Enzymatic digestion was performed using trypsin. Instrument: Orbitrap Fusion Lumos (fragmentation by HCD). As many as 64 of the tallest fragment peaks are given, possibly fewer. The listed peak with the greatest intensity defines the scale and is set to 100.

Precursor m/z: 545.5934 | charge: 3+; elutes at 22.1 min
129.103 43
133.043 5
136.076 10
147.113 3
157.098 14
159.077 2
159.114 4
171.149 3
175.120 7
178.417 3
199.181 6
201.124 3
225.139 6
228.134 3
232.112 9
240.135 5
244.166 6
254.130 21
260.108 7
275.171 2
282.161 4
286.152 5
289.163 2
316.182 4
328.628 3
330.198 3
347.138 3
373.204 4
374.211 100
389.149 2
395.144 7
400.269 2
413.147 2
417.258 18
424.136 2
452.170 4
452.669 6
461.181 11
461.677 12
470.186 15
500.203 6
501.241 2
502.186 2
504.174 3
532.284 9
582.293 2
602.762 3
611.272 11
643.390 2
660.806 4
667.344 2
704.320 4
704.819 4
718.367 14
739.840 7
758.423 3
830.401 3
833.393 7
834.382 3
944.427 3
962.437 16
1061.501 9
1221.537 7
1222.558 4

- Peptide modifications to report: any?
  Yes. What should be reported: carbamidomethylation on C6 and deamidation on N11.

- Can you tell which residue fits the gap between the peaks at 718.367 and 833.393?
  With a residue mass of 115.027, aspartate (D) matches the gap of 115.026.

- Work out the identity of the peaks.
  129.10 = a2 | 133.04 = immonium C(cam) | 147.11 = y1 | 157.10 = b2 | 228.13 = b3 | 347.14 = int SVC(+57.02) | 389.15 = int C(+57.02)VE | 417.26 = y3 | 504.17 = int C(+57.02)VED | 532.28 = y4 | 602.76 = y9-NH3²⁺ | 611.27 = y9²⁺ | 660.81 = y10²⁺ | 704.32 = y11²⁺ | 704.82 = y11²⁺ isotope | 718.37 = y5 | 739.84 = y12²⁺ | 833.39 = y6 | 944.43 = y7-H2O | 962.44 = y7 | 1061.50 = y8 | 1221.54 = y9

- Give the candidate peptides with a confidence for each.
  GVASVC(+57.02)VEDWN(+0.98)NRK (0.98)

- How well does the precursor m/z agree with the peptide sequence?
  From the calculated m/z, 545.5912, an error of +4.0 ppm follows.

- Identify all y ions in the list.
  y1, y3, y4, y5, y6, y7, y8, y9, y10, y11 and y12.

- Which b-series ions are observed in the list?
  b2 and b3.

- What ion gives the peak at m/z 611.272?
  mz=611.272; ion=y9²⁺; description=the last 9 residues (CVEDWNNRK), charge 2+